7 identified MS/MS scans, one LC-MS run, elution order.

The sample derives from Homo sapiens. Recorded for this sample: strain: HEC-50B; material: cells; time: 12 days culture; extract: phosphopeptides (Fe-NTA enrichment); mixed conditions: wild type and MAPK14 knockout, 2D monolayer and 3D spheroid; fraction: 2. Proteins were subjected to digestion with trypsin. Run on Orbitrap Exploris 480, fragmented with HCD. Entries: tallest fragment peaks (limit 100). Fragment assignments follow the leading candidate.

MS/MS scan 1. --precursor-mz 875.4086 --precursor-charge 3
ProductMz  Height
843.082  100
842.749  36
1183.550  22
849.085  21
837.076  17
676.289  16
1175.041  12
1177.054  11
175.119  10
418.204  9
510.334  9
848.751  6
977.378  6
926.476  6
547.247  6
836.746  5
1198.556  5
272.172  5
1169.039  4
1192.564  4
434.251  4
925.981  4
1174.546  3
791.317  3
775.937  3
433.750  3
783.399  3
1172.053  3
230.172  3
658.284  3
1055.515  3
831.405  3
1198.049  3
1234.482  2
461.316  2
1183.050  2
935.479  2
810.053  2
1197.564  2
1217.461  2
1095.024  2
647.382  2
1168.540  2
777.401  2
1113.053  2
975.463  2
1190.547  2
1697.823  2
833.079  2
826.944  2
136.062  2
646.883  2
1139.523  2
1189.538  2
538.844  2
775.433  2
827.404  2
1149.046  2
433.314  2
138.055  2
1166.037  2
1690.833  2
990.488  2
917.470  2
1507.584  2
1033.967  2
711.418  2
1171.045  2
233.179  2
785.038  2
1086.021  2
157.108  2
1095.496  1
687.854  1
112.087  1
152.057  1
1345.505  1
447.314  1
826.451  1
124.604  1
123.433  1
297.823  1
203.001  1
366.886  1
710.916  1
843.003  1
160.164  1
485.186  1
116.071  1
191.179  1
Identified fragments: immonium R-NH3 at 112.087; y1-H2O at 157.108; y1 at 175.119; y4 at 418.204; b2++ at 447.314; b1 at 461.316; b4-H3PO4++ at 510.334; b5-H3PO4++ at 538.844; y5 at 547.247; b7-H3PO4++ at 646.883; b7-H3PO4++ iso1 at 647.382; y6-H2O at 658.284; y6 at 676.289; b8-H3PO4++ at 710.916; b8-H3PO4++ iso1 at 711.418; b9-H3PO4++ at 775.433; b9-H3PO4++ iso1 at 775.937; y7 at 791.317; precursor-H3PO4+++ at 842.749; precursor-H3PO4+++ iso1 at 843.082; b12-H3PO4++ at 925.981; b12-H3PO4++ iso1 at 926.476; y9 at 977.378; b14-NH3++ at 1095.496; y11-NH3 at 1217.461; y11 at 1234.482; y12-H2O at 1345.505; y14 at 1507.584
Call: [TMTpro]-RK[TMTpro]GS[Phospho]GSEQEGEDEEGGER, firm, 99%
Mods: a TMTpro tag on the N-terminus, a TMTpro tag on K2 and phosphorylation on S4; Chemical formula: C89[13C]14H169N28[15N]4O45P; Matched intensity: 53%; Protein match: RNA polymerase-associated protein CTR9 homolog (CTR9, Q6PD62)

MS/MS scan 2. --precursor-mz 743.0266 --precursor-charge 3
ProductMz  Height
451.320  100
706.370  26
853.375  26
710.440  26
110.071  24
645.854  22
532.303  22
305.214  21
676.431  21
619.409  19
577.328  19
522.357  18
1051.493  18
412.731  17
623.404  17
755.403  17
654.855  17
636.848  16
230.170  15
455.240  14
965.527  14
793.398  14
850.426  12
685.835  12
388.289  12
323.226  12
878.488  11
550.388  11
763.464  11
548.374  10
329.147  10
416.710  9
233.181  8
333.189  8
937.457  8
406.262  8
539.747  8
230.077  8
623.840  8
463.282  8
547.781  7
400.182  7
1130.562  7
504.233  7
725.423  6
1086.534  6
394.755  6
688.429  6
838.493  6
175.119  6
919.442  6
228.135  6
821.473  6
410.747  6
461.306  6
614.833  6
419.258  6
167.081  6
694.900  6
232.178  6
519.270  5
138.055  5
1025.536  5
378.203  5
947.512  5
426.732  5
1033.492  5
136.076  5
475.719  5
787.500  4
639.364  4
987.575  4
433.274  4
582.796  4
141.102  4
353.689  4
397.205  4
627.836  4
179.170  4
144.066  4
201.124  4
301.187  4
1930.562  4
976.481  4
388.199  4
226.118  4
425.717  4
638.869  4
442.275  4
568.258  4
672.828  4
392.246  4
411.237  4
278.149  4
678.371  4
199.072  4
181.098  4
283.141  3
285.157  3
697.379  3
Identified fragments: intact tag at 305.214; b1 at 406.262; y1 at 451.320; b2 at 463.282; y2 at 550.388; b3 at 577.328; y3-H3PO4 at 619.409; y4-H3PO4 at 676.431; a4 at 678.371; b4 at 706.370; y5-H3PO4 at 763.464; b5 at 793.398; b6 at 850.426; y6-H3PO4 at 878.488; b7-H2O at 919.442; b7 at 937.457; y7-H3PO4 at 965.527; y6 at 976.481; b8-H2O at 1033.492; b8 at 1051.493
Call: [TMTpro]-TGNESGSNLSDSGS[Phospho]VK[TMTpro], good, 95%
Mods: a TMTpro tag on the N-terminus, phosphorylation on S14 and a TMTpro tag on K16; Chemical formula: C75[13C]14H150N21[15N]4O38P; Matched intensity: 35%; Protein match: CAP-Gly domain-containing linker protein 2 (CLIP2, Q9UDT6)

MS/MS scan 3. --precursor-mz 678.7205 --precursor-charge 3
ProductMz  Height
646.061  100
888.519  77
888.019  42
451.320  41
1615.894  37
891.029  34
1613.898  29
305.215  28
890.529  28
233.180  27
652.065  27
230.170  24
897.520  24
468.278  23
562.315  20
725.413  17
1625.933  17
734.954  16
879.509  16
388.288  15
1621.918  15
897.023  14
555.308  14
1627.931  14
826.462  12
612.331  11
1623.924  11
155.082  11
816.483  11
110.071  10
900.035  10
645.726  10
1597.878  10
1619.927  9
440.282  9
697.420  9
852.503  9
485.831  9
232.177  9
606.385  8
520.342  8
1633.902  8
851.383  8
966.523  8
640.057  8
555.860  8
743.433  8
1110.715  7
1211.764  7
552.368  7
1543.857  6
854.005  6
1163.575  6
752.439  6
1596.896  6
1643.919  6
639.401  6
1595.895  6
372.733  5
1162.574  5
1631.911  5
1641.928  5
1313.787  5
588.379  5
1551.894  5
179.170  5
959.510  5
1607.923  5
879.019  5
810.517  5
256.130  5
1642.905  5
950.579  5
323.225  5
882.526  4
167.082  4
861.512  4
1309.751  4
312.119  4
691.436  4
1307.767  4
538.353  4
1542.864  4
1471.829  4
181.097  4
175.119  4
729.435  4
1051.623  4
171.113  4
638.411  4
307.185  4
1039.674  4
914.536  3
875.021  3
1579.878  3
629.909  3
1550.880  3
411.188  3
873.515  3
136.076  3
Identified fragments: immonium Y at 136.076; intact tag at 305.215; a1 at 440.282; y1 at 451.320; b1 at 468.278; y3++ at 485.831; y4-H3PO4++ at 520.342; b2 at 555.308; y5-H3PO4++ at 555.860; y6-H3PO4++ at 606.385; b3 at 612.331; precursor-H3PO4+++ at 646.061; y8-H3PO4++ at 691.436; a4 at 697.420; b4 at 725.413; y9-H3PO4++ at 734.954; b9-H3PO4++ at 743.433; b5 at 826.462; b7-H3PO4 at 966.523; y4-H3PO4 at 1039.674; y5-H3PO4 at 1110.715; y6-H3PO4 at 1211.764
Call: [TMTpro]-YSGLTAS[Phospho]SK[TMTpro]K[TMTpro], firm, 98%
Mods: a TMTpro tag on the N-terminus, phosphorylation on S7, a TMTpro tag on K9 and a TMTpro tag on K10; Chemical formula: C69[13C]21H152N15[15N]6O28P; Matched intensity: 31%; Protein match: Uncharacterized protein KIAA1143 (KIAA1143, Q96AT1)

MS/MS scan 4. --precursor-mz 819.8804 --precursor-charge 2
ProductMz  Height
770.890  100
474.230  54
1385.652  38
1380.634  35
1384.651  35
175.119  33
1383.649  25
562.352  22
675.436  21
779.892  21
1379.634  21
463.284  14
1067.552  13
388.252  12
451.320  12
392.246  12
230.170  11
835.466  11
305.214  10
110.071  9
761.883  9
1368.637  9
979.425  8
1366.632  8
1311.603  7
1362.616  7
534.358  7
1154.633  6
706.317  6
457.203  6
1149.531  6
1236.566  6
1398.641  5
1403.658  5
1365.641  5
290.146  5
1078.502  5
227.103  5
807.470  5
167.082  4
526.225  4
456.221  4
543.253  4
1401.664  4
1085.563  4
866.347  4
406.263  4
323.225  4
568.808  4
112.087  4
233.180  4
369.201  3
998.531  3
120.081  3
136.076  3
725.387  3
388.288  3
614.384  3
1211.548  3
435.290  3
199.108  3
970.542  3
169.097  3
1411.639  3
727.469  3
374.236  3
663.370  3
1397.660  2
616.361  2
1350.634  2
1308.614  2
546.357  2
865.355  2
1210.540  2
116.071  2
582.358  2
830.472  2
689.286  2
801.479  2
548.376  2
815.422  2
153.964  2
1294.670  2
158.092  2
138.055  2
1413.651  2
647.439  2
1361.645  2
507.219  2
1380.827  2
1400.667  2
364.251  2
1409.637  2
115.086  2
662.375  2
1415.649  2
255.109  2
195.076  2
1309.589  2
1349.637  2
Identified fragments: immonium R-NH3 at 112.087; immonium Y at 136.076; y1-NH3 at 158.092; y1 at 175.119; y2 at 290.146; intact tag at 305.214; a1 at 364.251; b1 at 392.246; a2 at 435.290; y4-H2O at 456.221; y4-NH3 at 457.203; b2 at 463.284; y4 at 474.230; a3 at 534.358; y5-H3PO4 at 543.253; b3 at 562.352; a4 at 647.439; b4 at 675.436; y6-H3PO4 at 706.317; precursor-H3PO4++ at 770.890; a5 at 807.470; b5 at 835.466; y7-H3PO4 at 866.347; y8-H3PO4 at 979.425; b6 at 998.531; b7-H3PO4 at 1067.552; y9-H3PO4 at 1078.502; y10-H3PO4 at 1149.531
Call: [TMTpro]-SAVLC[Carbamidomethyl]YS[Phospho]PSDR, firm, 99%
Mods: a TMTpro tag on the N-terminus, carbamidomethylation on C5 and phosphorylation on S7; Chemical formula: C60[13C]7H109N16[15N]2O25PS; Matched intensity: 47%; Protein match: Ankyrin repeat and LEM domain-containing protein 2 (ANKLE2, Q86XL3)

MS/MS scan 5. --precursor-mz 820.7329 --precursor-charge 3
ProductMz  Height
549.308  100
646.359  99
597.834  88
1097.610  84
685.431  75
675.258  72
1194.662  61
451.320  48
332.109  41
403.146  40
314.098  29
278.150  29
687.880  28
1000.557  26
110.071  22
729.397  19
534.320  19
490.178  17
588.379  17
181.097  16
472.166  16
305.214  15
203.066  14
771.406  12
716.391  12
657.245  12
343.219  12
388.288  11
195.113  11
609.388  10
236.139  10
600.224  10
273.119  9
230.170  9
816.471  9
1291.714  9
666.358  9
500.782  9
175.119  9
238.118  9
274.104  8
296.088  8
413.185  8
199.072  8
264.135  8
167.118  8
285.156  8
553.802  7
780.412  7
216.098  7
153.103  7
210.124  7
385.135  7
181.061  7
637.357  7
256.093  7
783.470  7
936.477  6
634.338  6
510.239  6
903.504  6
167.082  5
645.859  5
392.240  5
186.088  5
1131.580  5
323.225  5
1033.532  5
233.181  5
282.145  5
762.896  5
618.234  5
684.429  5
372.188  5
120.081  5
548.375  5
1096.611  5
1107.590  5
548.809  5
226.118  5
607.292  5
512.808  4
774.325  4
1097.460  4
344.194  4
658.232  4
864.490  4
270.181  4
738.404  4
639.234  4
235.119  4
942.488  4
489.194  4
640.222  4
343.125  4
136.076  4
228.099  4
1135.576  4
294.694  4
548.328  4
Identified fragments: immonium H at 110.071; int(PP-CO) at 167.118; int(QG) at 186.088; int(PP) at 195.113; b2-H2O at 199.072; int(SD) at 203.066; int(SQ) at 216.098; int(PH) at 235.119; int(SDA-H2O) at 256.093; int(PPS-H2O) at 264.135; int(GVI) at 270.181; int(SQG) at 273.119; int(SDA) at 274.104; int(PPS) at 282.145; int(QGV) at 285.156; y2++ at 294.694; intact tag at 305.214; b3-H2O at 314.098; b3 at 332.109; y3++ at 343.219; int(SQGV) at 372.188; b4-H2O at 385.135; b4 at 403.146; int(PPSM) at 413.185; y1 at 451.320; b5-H2O at 472.166; b5 at 490.178; y6++ at 500.782; int(PPPSM) at 510.239; y7++ at 549.308; y2 at 588.379; y8++ at 597.834; b6-H2O at 600.224; int(PPPPSM) at 607.292; b6 at 618.234; y9-H2O++ at 637.357; y9++ at 646.359; b7-H2O at 657.245; b7-NH3 at 658.232; b7 at 675.258; y3 at 685.431; y10-H3PO4++ at 687.880; y11-H3PO4++ at 738.404; b8 at 774.325; y4 at 816.471; y5 at 903.504; y6 at 1000.557; y7 at 1097.610; y8 at 1194.662; y9 at 1291.714
Call: [Acetyl]-SSDASQGVITT[Phospho]PPPPSMPHK[TMTpro], firm, 98%
Mods: acetylation on the N-terminus, phosphorylation on T11 and a TMTpro tag on K20; Chemical formula: C97[13C]7H168N25[15N]2O37PS; Matched intensity: 75%; Protein match: Gamma-adducin (ADD3, Q9UEY8)

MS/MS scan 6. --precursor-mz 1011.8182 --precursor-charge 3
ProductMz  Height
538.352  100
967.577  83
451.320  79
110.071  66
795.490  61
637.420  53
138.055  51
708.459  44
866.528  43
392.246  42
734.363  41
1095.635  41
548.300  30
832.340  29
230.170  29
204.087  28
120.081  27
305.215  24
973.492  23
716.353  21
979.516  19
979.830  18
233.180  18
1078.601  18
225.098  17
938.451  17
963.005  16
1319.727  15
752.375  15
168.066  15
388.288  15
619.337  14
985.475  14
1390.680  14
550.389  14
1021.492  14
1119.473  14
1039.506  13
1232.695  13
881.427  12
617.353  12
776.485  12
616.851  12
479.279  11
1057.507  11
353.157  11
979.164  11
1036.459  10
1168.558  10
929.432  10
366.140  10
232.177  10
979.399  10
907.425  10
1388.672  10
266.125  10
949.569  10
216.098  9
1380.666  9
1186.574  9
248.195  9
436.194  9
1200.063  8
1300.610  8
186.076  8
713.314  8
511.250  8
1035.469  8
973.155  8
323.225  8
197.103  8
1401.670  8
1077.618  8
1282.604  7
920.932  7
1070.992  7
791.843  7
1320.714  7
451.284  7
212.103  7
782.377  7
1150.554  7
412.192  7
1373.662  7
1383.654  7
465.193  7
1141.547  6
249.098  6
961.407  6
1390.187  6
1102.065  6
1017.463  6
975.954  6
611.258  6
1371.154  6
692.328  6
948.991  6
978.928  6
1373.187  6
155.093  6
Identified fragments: immonium H at 110.071; immonium F at 120.081; int(SH-CO) at 197.103; int(NT) at 216.098; int(SH) at 225.098; int(HQ) at 266.125; intact tag at 305.215; int(QSH) at 353.157; b1 at 392.246; a2 at 451.284; y1 at 451.320; b2 at 479.279; y2 at 538.352; b3-H3PO4 at 548.300; y9++ at 616.851; y9++ iso1 at 617.353; b4-H3PO4 at 619.337; y3 at 637.420; y4 at 708.459; b5-H3PO4 at 734.363; y5 at 795.490; b5 at 832.340; y6 at 866.528; b6-H3PO4 at 881.427; b15-H3PO4++ at 920.932; b7-H3PO4 at 938.451; y15++ at 948.991; y7-H2O at 949.569; b6-H2O at 961.407; y7 at 967.577; precursor-H3PO4+++ at 979.164; b8-H3PO4 at 1039.506; b18-H3PO4++ at 1070.992; y8-H2O at 1077.618; y8-NH3 at 1078.601; y8 at 1095.635; b8-H2O at 1119.473; y19-NH3++ at 1150.554; b9-H3PO4 at 1186.574; y9 at 1232.695; b10-H3PO4 at 1300.610; y10 at 1319.727; b11-H3PO4 at 1401.670
Call: [TMTpro]-SSS[Phospho]ADFGTFNTSQSHQTASAVSK[TMTpro], good, 95%
Mods: a TMTpro tag on the N-terminus, phosphorylation on S3 and a TMTpro tag on K23; Chemical formula: C113[13C]14H200N31[15N]4O48P; Matched intensity: 62%; Protein match: Arf-GAP domain and FG repeat-containing protein 1 (AGFG1, P52594)

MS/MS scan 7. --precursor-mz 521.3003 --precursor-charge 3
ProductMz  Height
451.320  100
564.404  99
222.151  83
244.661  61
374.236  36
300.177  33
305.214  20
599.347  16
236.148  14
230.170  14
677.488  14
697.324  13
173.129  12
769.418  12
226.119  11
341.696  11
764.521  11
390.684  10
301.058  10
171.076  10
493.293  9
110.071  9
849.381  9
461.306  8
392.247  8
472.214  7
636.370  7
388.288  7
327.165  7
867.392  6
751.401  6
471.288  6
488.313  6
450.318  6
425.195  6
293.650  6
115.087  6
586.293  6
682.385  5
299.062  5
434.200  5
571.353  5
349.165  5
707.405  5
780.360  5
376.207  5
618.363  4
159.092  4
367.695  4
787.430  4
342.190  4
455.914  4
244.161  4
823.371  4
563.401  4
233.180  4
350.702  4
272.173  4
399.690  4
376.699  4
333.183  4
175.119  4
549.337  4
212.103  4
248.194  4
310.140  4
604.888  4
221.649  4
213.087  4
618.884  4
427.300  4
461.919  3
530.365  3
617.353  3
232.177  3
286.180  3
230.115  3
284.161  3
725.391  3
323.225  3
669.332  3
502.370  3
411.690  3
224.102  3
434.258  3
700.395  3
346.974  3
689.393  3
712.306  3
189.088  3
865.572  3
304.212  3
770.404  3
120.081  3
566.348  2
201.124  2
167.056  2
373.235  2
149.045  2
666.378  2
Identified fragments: intact tag at 305.214; int(PQT) at 327.165; y1 at 451.320; b2-H3PO4 at 471.288; b1 at 472.214; y6-H2O++ at 488.313; y2 at 564.404; b3-H3PO4 at 599.347; a3 at 669.332; y3 at 677.488; b3 at 697.324; b4-H3PO4 at 700.395; y4 at 764.521; b4-H2O at 780.360; b5-H3PO4 at 787.430; y5 at 865.572; b5-H2O at 867.392
Call: [TMTpro]-S[Phospho]PQTSILK[TMTpro], firm, 99%
Mods: a TMTpro tag on the N-terminus, phosphorylation on S1 and a TMTpro tag on K8; Chemical formula: C54[13C]14H119N12[15N]4O22P; Matched intensity: 34%; Protein match: RING finger protein 214 (RNF214, Q8ND24)